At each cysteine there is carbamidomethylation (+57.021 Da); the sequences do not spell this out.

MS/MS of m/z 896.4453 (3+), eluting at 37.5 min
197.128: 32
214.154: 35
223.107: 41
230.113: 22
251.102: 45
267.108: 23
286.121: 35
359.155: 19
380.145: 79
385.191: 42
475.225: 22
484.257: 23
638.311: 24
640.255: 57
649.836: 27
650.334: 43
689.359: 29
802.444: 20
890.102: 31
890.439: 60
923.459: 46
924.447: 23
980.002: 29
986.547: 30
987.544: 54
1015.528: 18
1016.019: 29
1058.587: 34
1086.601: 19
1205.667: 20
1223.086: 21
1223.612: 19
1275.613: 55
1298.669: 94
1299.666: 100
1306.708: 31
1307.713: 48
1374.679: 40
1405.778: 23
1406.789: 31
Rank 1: QLGDNEAITQEIVGCAHLENYALK picked at isotope +1 - 85%
Modifications: only the fixed ones
Formula: C115H184N32O40S
Calculated mass: 2685.3068 Da
Matched intensity: 31%
Protein match: Vacuolar protein sorting-associated protein VTA1 homolog (VTA1, Q9NP79)
Residues: 73-96
Observed mass: 2686.314 Da (M+1 peak)
What each peak is: {"a2": 214.154, "int TQE": 359.155, "y11 2+": 638.311, "b6-NH3": 640.255, "parent-H2O 3+": 890.102, "parent-NH3 3+": 890.439, "y16 2+": 923.459, "b9-H2O": 924.447, "y17 2+": 980.002, "y18 2+": 1015.528, "y22 2+": 1223.086, "y11": 1275.613, "y12": 1374.679}

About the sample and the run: Source species: Homo sapiens. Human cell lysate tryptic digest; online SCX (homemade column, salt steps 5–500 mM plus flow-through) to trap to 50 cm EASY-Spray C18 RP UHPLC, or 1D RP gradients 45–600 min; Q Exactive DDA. Recorded for this sample: material: cell lysate tryptic digest; method: 1D RP UHPLC-MS/MS, 45 min gradient. Peptides were generated by digestion with trypsin. Fragmentation by HCD.